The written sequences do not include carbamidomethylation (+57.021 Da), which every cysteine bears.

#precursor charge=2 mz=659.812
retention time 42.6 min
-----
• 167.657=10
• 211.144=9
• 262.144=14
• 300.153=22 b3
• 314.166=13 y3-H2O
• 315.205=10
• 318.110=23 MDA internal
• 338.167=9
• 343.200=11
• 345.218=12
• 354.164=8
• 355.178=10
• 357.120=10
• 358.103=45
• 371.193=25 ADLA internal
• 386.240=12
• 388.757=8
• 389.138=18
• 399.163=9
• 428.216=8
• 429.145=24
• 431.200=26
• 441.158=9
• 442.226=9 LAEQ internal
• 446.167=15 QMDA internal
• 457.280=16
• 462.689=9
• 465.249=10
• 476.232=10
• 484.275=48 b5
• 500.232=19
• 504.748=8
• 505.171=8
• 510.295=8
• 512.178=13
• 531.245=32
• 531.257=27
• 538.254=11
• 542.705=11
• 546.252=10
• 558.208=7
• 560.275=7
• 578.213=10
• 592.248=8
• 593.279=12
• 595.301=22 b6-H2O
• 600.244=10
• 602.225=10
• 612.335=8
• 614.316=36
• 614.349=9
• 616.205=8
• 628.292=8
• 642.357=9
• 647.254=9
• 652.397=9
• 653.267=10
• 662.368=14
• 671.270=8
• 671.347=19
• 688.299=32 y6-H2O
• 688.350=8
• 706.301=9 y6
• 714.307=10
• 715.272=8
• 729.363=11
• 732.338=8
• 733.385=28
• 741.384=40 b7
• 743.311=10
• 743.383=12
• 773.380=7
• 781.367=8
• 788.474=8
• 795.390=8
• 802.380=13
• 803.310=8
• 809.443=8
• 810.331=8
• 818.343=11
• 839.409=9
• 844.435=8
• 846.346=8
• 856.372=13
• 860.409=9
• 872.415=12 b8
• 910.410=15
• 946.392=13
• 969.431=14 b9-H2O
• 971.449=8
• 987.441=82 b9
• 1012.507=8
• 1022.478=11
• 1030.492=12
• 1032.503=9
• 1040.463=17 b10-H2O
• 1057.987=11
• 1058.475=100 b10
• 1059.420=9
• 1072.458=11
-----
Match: LADLAEQMDAIE
Match confidence: 0.98
PTMs: none | Share of listed intensity explained: 33% | Bonds covered: 7 of 11 | Species: Caulobacter vibrioides | Stretches of unproven order: L1-D3, L4-A5, I11-E12

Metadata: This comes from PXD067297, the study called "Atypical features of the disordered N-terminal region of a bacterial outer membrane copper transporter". In terms of species, the sample is from Caulobacter vibrioides NA1000. Experimental condition: strain: NA1000; medium: PYE. The protein sample was treated with trypsin for digestion. Spectra were acquired on timsTOF Pro.